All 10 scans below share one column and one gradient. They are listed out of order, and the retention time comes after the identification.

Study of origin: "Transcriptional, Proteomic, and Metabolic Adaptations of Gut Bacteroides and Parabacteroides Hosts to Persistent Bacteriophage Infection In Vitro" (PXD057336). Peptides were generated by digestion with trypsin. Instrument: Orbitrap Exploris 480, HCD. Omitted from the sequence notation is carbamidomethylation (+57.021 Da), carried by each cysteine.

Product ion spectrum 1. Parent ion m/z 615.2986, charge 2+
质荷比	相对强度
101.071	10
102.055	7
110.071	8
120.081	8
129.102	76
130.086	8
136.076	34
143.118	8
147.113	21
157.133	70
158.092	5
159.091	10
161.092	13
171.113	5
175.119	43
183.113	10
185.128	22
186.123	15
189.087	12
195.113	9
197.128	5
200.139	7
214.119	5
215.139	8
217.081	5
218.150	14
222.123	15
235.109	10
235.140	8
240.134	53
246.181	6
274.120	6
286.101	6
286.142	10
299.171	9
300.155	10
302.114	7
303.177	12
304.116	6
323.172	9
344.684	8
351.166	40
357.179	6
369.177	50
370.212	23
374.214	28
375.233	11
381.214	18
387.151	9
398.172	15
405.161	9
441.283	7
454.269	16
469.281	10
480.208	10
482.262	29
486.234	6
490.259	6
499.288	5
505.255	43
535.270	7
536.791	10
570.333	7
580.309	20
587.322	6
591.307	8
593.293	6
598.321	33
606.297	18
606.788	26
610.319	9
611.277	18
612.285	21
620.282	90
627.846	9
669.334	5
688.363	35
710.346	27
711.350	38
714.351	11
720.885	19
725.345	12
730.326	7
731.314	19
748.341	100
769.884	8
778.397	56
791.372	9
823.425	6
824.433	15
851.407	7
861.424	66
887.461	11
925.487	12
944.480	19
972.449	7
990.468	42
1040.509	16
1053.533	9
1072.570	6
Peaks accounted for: y1 +R (175.119) | y2 +Q (303.177) | y3 +A (374.214) | y4 +M (505.255) | y5 +D (620.282) | y6 +Q (748.341) | y7 +L (861.424) | y8 +E (990.468) | b2 +[Gln->pyro-Glu]-QK (240.134) | b3 +E (369.177) | b4 +L (482.262) | b5 +Q (610.319) | b6 +D (725.345) | y1-NH3 (158.092) | y6-H2O (730.326) | y6-NH3 (731.314) | y8-H2O (972.449) | b2-H2O (222.123) | b3-H2O (351.166) | b5-NH3 (593.293) | a4 (454.269) | prec-H2O++ (606.297) | prec-NH3++ (606.788) | internal-LQD (357.179) | internal-KELQ (499.288) | immonium Q (101.071) | immonium E (102.055)
First choice: [Gln->pyro-Glu]-QKELQDMAQR
Confidence: firm
Alternatives: none found
Elution time: 48.6 minutes

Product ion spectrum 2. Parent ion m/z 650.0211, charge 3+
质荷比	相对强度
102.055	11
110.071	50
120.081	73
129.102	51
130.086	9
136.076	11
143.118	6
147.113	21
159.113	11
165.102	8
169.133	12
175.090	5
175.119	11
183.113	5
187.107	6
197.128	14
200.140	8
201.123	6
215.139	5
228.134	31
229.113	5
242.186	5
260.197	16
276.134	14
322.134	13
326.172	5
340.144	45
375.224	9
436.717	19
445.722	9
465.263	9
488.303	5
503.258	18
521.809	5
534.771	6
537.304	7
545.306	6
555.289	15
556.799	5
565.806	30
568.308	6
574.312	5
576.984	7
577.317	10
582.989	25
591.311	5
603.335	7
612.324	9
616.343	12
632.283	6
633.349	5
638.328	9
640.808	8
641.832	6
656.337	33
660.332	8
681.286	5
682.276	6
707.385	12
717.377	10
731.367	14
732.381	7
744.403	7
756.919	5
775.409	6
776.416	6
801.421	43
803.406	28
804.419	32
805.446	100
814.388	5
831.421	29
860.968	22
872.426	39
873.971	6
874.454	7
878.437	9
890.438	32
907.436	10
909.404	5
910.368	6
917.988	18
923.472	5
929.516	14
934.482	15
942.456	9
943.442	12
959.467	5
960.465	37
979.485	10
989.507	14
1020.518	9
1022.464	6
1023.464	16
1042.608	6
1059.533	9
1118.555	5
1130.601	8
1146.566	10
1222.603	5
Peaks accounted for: y1 +R (175.119) | y4 +ELQ (545.306) | y5 +D (660.332) | y6 +A (731.367) | y7 +F (878.437) | y8 +T (979.485) | y10 +DK (1222.603) | y14++ (804.419) | y15++ +L (860.968) | y15+++ (574.312) | y16++ +N (917.988) | y16+++ (612.324) | b2 +IN (228.134) | a2 (200.140) | immonium E (102.055) | immonium F (120.081)
First choice: INLGSIKDKTFADELQR
Confidence: firm
Alternatives: none found
Further peaks fit a co-eluting peptide: RPSVDTFSVENNDLDIK (3+, m/z 650.32): y1 (147.113) | y2 (260.197) | y3 (375.224) | b5 (555.289) | y5 (603.335) | b6 (656.337) | y6 (717.377) | b7 (803.406) | y7 (831.421) | b8 (890.438) | y8 (960.465) | b9 (989.507) | y9 (1059.533) | b10 (1118.555) | y10 (1146.566)
Elution time: 65.8 minutes

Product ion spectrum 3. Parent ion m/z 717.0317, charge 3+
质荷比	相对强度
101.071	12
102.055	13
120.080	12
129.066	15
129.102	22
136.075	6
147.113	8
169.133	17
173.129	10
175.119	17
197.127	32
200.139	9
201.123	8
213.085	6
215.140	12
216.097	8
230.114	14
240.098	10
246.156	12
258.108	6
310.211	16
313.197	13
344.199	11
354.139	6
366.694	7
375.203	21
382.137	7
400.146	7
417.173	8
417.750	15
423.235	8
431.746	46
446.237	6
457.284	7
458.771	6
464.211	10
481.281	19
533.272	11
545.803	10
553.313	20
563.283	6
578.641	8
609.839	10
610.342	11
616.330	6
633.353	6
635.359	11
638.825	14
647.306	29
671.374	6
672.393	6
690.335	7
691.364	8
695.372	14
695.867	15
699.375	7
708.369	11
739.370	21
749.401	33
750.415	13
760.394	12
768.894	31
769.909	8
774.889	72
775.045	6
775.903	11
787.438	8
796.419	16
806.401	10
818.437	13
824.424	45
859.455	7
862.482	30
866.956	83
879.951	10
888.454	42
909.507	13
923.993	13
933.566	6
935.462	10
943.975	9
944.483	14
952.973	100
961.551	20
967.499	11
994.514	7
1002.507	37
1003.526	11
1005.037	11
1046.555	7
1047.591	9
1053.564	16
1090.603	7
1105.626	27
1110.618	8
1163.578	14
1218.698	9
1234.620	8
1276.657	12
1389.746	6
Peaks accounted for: y1 +R (175.119) | y4 +SSD (464.211) | y5 +V (563.283) | y6 +K (691.364) | y7 +D (806.401) | y11 (1276.657) | y11++ (638.825) | y12 +I (1389.746) | y12++ (695.372) | y13++ +F (768.894) | y14++ +V (818.437) | y15++ +P (866.956) | y16++ +N (923.993) | y17++ +S (967.499) | b2 +AG (129.066) | b3 +S (216.097) | b5 +SN (417.173) | y13-NH3++ (760.394) | y18-NH3++ (1002.507) | b5-NH3 (400.146) | a2 (101.071) | internal-PVF (344.199) | internal-PVFI (457.284) | immonium E (102.055) | immonium F (120.080) | y12++ isotope (695.867)
First choice: AGSSNPVFILDEIDKVSSDR
Confidence: firm
Alternatives: none found
Further peaks fit a co-eluting peptide: GVRPPQNLVEQVASRPYDVLNSAEAR (4+, m/z 717.13): y2 (246.156) | b3 (313.197) | y4 (446.237) | y5 (533.272) | b10 (1090.603)
Elution time: 104.1 minutes

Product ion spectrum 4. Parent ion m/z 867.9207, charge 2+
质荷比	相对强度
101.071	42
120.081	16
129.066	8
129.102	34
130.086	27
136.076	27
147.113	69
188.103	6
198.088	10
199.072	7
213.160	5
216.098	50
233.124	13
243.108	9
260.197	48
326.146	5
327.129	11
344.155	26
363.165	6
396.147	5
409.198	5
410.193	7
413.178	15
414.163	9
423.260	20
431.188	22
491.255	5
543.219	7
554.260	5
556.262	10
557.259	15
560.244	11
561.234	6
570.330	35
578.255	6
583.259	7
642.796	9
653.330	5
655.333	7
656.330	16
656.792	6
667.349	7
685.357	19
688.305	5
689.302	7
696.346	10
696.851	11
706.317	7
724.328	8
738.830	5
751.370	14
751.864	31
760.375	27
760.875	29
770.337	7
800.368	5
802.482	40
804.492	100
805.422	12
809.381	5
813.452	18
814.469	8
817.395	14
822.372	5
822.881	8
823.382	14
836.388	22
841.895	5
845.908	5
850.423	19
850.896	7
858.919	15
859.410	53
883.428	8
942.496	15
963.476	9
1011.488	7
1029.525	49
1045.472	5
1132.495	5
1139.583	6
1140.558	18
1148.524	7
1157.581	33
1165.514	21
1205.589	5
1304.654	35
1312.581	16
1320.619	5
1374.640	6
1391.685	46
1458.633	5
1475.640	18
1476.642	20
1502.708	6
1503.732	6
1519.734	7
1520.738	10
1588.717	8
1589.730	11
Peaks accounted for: y1 +K (147.113) | y2 +I (260.197) | y3 +Y (423.260) | y4 +F (570.330) | y5 +D (685.357) | y6 +K (813.452) | y7 +E (942.496) | y8 +S (1029.525) | y9 +Q (1157.581) | y10 +F (1304.654) | y11 +S (1391.685) | y11++ (696.346) | y12 +Q (1519.734) | y12++ (760.375) | y13++ +N (817.395) | b2 +TN (216.098) | b3 +Q (344.155) | b4 +S (431.188) | b5 +F (578.255) | b6 +Q (706.317) | b10 (1165.514) | b10++ (583.259) | b11 +F (1312.581) | b11++ (656.792) | b12 +Y (1475.640) | b13 +I (1588.717) | y1-H2O (129.102) | y1-NH3 (130.086) | y5-H2O (667.349) | y9-H2O (1139.583) | y9-NH3 (1140.558) | y12-NH3 (1502.708) | y12-H2O++ (751.370) | y12-NH3++ (751.864) | b2-H2O (198.088) | b2-NH3 (199.072) | b3-H2O (326.146) | b3-NH3 (327.129) | b4-H2O (413.178) | b4-NH3 (414.163) | b5-H2O (560.244) | b5-NH3 (561.234) | b6-H2O (688.305) | a2 (188.103) | prec-H2O++ (858.919) | prec-NH3++ (859.410) | internal-NQ (243.108) | internal-QSF (363.165) | internal-KDFY (554.260) | immonium Q (101.071) | immonium F (120.081) | immonium Y (136.076) | y11++ isotope (696.851) | y12++ isotope (760.875) | b12 isotope (1476.642) | y12 isotope (1520.738) | b13 isotope (1589.730)
First choice: TNQSFQSEKDFYIK
Confidence: firm
Alternatives: none found
Elution time: 52.6 minutes

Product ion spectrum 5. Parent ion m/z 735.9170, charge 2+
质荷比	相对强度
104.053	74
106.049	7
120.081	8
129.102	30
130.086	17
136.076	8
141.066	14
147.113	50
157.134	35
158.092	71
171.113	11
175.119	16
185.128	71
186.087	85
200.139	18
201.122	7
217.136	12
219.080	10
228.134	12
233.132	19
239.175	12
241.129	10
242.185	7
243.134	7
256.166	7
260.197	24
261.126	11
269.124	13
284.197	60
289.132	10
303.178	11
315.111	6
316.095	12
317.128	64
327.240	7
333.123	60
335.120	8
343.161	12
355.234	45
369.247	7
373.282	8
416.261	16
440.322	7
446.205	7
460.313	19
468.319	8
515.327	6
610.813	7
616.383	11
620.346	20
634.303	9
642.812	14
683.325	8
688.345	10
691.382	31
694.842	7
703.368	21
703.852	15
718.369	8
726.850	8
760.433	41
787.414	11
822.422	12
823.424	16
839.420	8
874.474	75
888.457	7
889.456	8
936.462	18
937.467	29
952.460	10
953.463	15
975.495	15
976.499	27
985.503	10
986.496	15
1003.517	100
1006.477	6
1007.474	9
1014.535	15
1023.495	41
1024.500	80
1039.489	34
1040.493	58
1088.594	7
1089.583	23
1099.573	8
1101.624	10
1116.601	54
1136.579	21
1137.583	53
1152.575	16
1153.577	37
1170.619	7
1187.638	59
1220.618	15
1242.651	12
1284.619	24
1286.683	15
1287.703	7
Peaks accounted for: y1 +R (175.119) | y2 +Q (303.178) | y3 +L (416.261) | y4 +V (515.327) | y5 +T (616.383) | y7 +GS (760.433) | y8 +N (874.474) | y9 +E (1003.517) | y10 +L (1116.601) | y11 +A (1187.638) | b2 +AL (185.128) | b3 +V (284.197) | b4 +A (355.234) | b5 +L (468.319) | y1-NH3 (158.092) | y9-H2O (985.503) | y9-NH3 (986.496) | y10-NH3 (1099.573) | y11-NH3 (1170.619) | a2 (157.134) | a4 (327.240) | a5 (440.322)
First choice: ALVALENGSTVLQR
Confidence: firm
Alternatives: none found
Further peaks fit a co-eluting peptide: NAM[Oxidation]LSNMACSLIK (2+, m/z 734.85): y1 (147.113) | b2 (186.087) | y2 (260.197) | b3 (333.123) | y3 (373.282) | b4 (446.205) | y4 (460.313) | y5 (620.346) | y6 (691.382) | y7 (822.422) | y8 (936.462) | y9 (1023.495) | y10 (1136.579)
Elution time: 70.4 minutes

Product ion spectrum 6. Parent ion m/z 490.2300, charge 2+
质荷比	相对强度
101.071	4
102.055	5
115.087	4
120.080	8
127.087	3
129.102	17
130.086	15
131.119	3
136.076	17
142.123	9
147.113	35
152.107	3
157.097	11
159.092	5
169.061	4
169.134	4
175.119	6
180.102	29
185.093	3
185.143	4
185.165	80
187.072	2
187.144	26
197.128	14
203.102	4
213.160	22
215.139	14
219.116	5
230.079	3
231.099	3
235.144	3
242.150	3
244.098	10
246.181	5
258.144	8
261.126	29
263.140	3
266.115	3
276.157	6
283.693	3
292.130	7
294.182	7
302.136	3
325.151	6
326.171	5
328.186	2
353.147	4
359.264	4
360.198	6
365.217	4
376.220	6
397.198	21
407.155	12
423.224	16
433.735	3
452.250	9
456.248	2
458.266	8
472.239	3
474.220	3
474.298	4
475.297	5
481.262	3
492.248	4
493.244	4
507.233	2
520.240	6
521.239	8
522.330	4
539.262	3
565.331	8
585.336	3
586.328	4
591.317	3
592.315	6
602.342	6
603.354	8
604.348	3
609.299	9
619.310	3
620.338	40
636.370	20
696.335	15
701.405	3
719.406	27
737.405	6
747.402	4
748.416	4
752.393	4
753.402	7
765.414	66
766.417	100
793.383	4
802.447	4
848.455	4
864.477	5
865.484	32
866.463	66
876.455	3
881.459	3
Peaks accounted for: y1 +K (147.113) | y2 +E (276.157) | y3 +F (423.224) | y4 +W (609.299) | y5 +S (696.335) | y6 +P (793.383) | y6++ (397.198) | b2 +EG (187.072) | y1-H2O (129.102) | y1-NH3 (130.086) | y2-H2O (258.144) | b2-H2O (169.061) | b3-H2O (266.115) | b4-H2O (353.147) | a1 (102.055) | immonium F (120.080) | immonium W (159.092)
First choice: EGPSWFEK
Confidence: firm
Alternatives: none found
Further peaks fit a co-eluting peptide: ITEALSAFK (2+, m/z 490.27): b2 (215.139) | y2 (294.182) | y3 (365.217) | y4 (452.250) | y5 (565.331) | y6 (636.370) | y7 (765.414) | y8 (866.463)
Elution time: 59.4 minutes

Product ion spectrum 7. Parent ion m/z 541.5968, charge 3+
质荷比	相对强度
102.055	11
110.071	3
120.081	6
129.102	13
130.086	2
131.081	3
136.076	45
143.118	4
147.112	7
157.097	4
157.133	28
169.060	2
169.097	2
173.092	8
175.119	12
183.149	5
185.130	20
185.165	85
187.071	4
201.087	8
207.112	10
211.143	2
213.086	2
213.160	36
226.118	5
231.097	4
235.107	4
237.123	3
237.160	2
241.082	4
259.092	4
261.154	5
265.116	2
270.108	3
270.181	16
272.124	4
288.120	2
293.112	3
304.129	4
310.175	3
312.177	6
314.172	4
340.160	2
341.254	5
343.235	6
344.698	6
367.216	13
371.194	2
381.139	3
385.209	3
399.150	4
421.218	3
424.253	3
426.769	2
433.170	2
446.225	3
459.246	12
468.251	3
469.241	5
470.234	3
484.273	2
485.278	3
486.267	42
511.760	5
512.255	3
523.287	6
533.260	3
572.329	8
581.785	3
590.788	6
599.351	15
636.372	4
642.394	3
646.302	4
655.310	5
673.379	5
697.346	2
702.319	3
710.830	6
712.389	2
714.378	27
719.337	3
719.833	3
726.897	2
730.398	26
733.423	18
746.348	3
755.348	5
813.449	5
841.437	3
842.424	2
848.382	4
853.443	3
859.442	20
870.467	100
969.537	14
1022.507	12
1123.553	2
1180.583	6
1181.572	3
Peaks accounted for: y1 +R (175.119) | y2 +H (312.177) | y3 +F (459.246) | y4 +L (572.329) | y5 +T (673.379) | y6 +G (730.398) | y7 +E (859.442) | y8 +Y (1022.507) | y8++ (511.760) | y9 +T (1123.553) | y10 +G (1180.583) | y10++ (590.788) | y11++ +E (655.310) | y12++ +E (719.833) | y13++ +A (755.348) | b2 +LA (185.130) | b3 +E (314.172) | y6-H2O (712.389) | y7-H2O (841.437) | y7-NH3 (842.424) | y7-H2O++ (421.218) | y10-H2O++ (581.785) | y11-H2O++ (646.302) | y12-H2O++ (710.830) | a2 (157.133) | internal-EGT-H2O (270.108) | internal-EGT (288.120) | immonium E (102.055) | immonium H (110.071) | immonium F (120.081) | immonium Y (136.076)
First choice: LAEEGTYEGTLFHR
Confidence: firm
Alternatives: none found
Further peaks fit a co-eluting peptide: IVGVDLPQNK (2+, m/z 541.81): y1 (147.112) | b2 (213.160) | y2 (261.154) | b3 (270.181) | b5 (484.273) | y4 (486.267) | y5 (599.351) | y6 (714.378) | y7 (813.449) | y8 (870.467) | y9 (969.537)
Elution time: 57.9 minutes

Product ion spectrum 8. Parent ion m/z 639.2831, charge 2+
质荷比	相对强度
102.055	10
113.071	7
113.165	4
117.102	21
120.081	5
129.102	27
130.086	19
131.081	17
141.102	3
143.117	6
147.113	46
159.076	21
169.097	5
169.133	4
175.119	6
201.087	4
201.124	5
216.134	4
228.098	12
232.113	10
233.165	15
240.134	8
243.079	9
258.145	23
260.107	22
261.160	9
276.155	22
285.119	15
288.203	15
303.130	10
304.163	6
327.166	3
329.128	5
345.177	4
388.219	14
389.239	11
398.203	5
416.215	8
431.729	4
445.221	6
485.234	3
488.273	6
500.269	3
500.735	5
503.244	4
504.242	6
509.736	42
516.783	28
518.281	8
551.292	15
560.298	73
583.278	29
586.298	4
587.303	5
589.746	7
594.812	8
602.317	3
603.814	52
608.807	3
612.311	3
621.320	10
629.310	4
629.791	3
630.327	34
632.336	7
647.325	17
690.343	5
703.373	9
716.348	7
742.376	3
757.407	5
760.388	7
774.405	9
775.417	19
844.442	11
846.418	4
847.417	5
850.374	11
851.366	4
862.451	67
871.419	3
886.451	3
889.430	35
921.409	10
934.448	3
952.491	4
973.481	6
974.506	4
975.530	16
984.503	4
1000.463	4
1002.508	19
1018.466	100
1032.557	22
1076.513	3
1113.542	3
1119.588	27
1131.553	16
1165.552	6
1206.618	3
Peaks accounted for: y1 +R (175.119) | y2 +L (288.203) | y6 (690.343) | y7 +C (850.374) | y8 +A (921.409) | y9 +P (1018.466) | y9++ (509.736) | y10++ +C (589.746) | b2 +VC (260.107) | y9-H2O++ (500.735) | a2 (232.113) | immonium E (102.055)
First choice: VCPACEGTDLR
Confidence: firm
Alternatives: none found
Further peaks fit a co-eluting peptide: IFEDAAKAEER (2+, m/z 639.82): b2 (261.160) | y2 (304.163) | y4 (504.242) | y5 (632.336) | y6 (703.373) | y10 (1165.552)
Elution time: 42.2 minutes

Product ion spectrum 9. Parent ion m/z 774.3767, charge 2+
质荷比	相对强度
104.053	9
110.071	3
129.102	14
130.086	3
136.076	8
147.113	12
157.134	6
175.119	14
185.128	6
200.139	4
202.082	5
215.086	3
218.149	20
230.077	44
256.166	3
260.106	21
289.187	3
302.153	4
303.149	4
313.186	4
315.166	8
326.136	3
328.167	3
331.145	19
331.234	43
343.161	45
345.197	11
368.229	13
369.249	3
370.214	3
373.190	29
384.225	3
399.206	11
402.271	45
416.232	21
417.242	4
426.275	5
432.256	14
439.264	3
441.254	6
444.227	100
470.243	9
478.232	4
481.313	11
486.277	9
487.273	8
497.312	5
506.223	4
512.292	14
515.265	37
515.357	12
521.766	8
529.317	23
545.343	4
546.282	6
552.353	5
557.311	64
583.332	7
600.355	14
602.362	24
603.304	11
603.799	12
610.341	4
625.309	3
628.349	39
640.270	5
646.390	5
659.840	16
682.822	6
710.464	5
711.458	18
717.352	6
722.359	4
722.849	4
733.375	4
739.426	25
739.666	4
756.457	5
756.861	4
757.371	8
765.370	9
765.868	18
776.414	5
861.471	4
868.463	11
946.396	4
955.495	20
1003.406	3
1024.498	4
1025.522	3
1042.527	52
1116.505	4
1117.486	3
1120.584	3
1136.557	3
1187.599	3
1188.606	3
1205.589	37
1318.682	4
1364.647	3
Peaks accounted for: y1 +R (175.119) | y4 +GSI (432.256) | y5 +I (545.343) | y6 +G (602.362) | y7 +H (739.426) | y7++ (370.214) | y8 +E (868.463) | y9 +S (955.495) | y10 +S (1042.527) | y10++ (521.766) | y11 +Y (1205.589) | y11++ (603.304) | y12 +L (1318.682) | y12++ (659.840) | y13++ +D (717.352) | b2 +ND (230.077) | b3 +L (343.161) | b4 +Y (506.223) | b8 (946.396) | b9 +G (1003.406) | b10 +I (1116.505) | b3-NH3 (326.136) | a2 (202.082) | a3 (315.166) | a4 (478.232) | prec-H2O++ (765.370) | prec-NH3++ (765.868) | immonium H (110.071) | immonium Y (136.076)
First choice: NDLYSSEHGIGSIR
Confidence: firm
Alternatives: none found
Elution time: 51.1 minutes

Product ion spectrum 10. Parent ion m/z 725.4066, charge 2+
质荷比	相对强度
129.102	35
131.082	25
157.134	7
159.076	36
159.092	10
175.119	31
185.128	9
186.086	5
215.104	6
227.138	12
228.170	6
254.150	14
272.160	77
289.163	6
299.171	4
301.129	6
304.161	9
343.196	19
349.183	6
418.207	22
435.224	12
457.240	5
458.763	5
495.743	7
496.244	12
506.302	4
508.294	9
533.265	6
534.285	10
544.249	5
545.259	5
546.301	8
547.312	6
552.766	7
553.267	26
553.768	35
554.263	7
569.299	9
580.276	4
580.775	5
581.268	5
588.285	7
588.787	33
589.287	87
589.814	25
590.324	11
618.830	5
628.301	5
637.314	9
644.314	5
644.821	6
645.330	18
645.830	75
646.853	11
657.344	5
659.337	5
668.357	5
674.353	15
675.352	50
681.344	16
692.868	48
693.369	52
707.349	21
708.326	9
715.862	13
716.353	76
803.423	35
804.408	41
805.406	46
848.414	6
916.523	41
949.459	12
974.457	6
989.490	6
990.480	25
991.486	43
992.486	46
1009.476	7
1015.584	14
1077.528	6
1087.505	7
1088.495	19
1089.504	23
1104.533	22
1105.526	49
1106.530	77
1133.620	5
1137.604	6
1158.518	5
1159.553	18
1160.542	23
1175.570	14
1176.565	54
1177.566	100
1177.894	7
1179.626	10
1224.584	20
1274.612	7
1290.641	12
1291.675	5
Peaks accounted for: y1 +R (175.119) | y3 +GG (289.163) | y4 +E (418.207) | y6 +KE (675.352) | y7 +K (803.423) | y8 +L (916.523) | y8++ (458.763) | y9 +V (1015.584) | y9++ (508.294) | b2 +AS (159.076) | b3 +I (272.160) | b4 +Y (435.224) | b5 +V (534.285) | y6-H2O (657.344) | b3-H2O (254.150) | a2 (131.082)
First choice: ASIYVLKKEEGGR
Confidence: firm
Alternatives: none found
Further peaks fit a co-eluting peptide: KVFQTTVDGETAR (2+, m/z 726.38): b2 (228.170) | y5 (533.265) | y8 (848.414) | y9 (949.459) | y11 (1224.584)
Elution time: 41.1 minutes